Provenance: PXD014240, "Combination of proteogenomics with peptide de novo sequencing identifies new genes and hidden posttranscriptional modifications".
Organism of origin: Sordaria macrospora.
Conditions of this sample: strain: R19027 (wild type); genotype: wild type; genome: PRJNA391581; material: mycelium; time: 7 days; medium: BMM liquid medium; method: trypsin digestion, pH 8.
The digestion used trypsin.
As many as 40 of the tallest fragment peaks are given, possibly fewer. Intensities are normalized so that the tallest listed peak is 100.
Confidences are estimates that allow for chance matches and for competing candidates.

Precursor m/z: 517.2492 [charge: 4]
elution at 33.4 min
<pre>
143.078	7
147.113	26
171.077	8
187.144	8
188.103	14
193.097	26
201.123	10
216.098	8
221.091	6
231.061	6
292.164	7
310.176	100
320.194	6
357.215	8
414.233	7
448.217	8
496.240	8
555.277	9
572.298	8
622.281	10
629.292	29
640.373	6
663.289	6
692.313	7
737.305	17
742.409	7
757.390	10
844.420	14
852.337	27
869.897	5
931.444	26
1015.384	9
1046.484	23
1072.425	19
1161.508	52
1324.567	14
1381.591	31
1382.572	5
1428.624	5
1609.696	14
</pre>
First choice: NTIKDIGYDDSSKGFDYK, probability 99%
Modified residues: none
Theoretical neutral mass: 2064.9640 Da
Explained intensity: 74%
Source protein: S-adenosylmethionine synthase (SMACR_04316, A0A8S8ZY57)
Position in protein: 84-101
Fragment ions:
y1: 147.113
a2: 188.103
internal GY-CO: 193.097
b2: 216.098
internal GY: 221.091
internal DD: 231.061
y2-H2O: 292.164
y2: 310.176
internal IKD: 357.215
internal KDIG: 414.233
internal KGFD: 448.217
b5-NH3: 555.277
b5: 572.298
y5: 629.292
b7: 742.409
y6: 757.390
y7: 844.420
b16-H2O 2+: 869.897
y8: 931.444
y9: 1046.484
y10: 1161.508
y11: 1324.567
y12: 1381.591
y14: 1609.696